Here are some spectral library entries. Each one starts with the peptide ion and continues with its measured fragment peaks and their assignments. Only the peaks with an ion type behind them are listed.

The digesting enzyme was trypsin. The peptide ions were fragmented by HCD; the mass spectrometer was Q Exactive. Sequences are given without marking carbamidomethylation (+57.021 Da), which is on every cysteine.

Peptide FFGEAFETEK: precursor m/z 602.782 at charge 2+
{84.045, 20} (E-H2O immonium); {84.081, 48} (K-NH3 immonium); {102.055, 30} (E immonium); {120.081, 999} (F immonium); {129.102, 59} (y(1)-H2O); {130.086, 20} (y(1)-NH3); {147.113, 47} (y(1)); {187.072, 22} (internal GE)
{205.097, 17} (internal FG); {219.113, 13} (internal AF); {258.108, 28} (internal GEA); {258.145, 16} (y(2)-H2O); {267.149, 296} (a(2)); {276.155, 15} (y(2)); {277.118, 19} (internal FE); {295.144, 45} (b(2))
{334.140, 13} (internal FGE); {352.165, 17} (b(3)); {377.203, 70} (y(3)); {405.177, 13} (internal FGEA); {506.248, 26} (y(4)); {653.315, 31} (y(5)); {724.352, 52} (y(6)); {853.391, 14} (y(7))
{892.404, 16} (y(8)-H2O); {910.415, 175} (y(8)); {1057.483, 31} (y(9))
Match confidence: almost certain, 99%

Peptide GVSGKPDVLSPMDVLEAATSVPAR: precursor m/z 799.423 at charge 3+
{175.119, 259} (y(1)); {186.123, 102} (internal GK); {213.087, 93} (internal PD); {243.134, 147} (internal LE); {273.155, 142} (internal SGK); {312.155, 165} (internal PDV); {326.182, 326} (y(3)-NH3); {343.208, 784} (y(3))
{344.127, 999} (internal PMD); {425.238, 88} (internal PDVL); {429.245, 90} (b(5)); {431.159, 304} (internal SPMD); {442.277, 386} (y(4)); {443.195, 181} (internal PMDV); {529.309, 526} (y(5)); {630.356, 809} (y(6))
{642.319, 178} (b(13)^2); {691.853, 94} (b(14)^2); {701.393, 774} (y(7)); {740.394, 166} (b(8)); {754.416, 90} (y(8)-H2O); {772.430, 857} (y(8)); {853.477, 305} (b(9)); {883.462, 137} (y(9)-H2O)
{901.472, 810} (y(9)); {922.499, 154} (b(10)-H2O); {940.509, 599} (b(10)); {1014.557, 420} (y(10)); {1228.655, 99} (y(12)); {1283.629, 259} (b(13)); {1382.698, 156} (b(14))
Match confidence: almost certain, 99%

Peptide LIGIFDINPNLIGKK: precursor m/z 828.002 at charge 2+
{120.081, 376} (F immonium); {129.102, 474} (y(1)-H2O); {143.118, 310} (internal IG-CO); {147.113, 159} (y(1)); {171.113, 200} (internal IG); {199.181, 999} (a(2)); {200.140, 72} (internal IN-CO); {212.103, 202} (internal NP)
{227.175, 660} (b(2)); {228.135, 74} (internal IN); {284.197, 866} (b(3)); {325.187, 148} (internal INP); {332.229, 259} (y(3)); {343.161, 131} (internal DIN); {433.209, 139} (internal GIFD); {445.314, 224} (y(4))
{769.493, 556} (y(7)); {883.536, 326} (y(8)); {996.623, 177} (y(9)); {997.626, 190} (y(9) 13C); {1111.651, 380} (y(10)); {1258.716, 531} (y(11)); {1428.822, 176} (y(13)); {1429.830, 247} (y(13) 13C)
Match confidence: almost certain, 99%

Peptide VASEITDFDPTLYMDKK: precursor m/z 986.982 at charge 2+
{136.075, 159} (Y immonium); {143.118, 172} (a(2)); {147.113, 178} (y(1)); {171.113, 467} (b(2)); {189.087, 120} (internal SE-CO); {199.071, 155} (internal SE-H2O); {215.139, 184} (internal IT); {217.082, 603} (internal SE)
{240.134, 242} (b(3)-H2O); {244.128, 147} (internal DK); {258.144, 224} (b(3)); {270.108, 208} (internal ASE-H2O); {275.207, 261} (y(2)); {288.119, 292} (internal ASE); {330.165, 283} (internal SEI); {359.192, 130} (a(4))
{369.176, 420} (b(4)-H2O); {387.187, 464} (b(4)); {390.235, 136} (y(3)); {401.203, 235} (internal ASEI); {472.277, 135} (a(5)); {500.270, 135} (b(5)); {521.275, 272} (y(4)); {684.337, 322} (y(5))
{721.321, 222} (internal PTLYMD); {995.522, 999} (y(8)); {1110.549, 217} (y(9)); {1257.617, 206} (y(10)); {1258.623, 240} (y(10) 13C); {1372.643, 230} (y(11)); {1373.647, 304} (y(11) 13C); {1473.692, 469} (y(12))
{1474.695, 713} (y(12) 13C); {1586.773, 124} (y(13)); {1587.780, 194} (y(13) 13C)
Match confidence: almost certain, 99%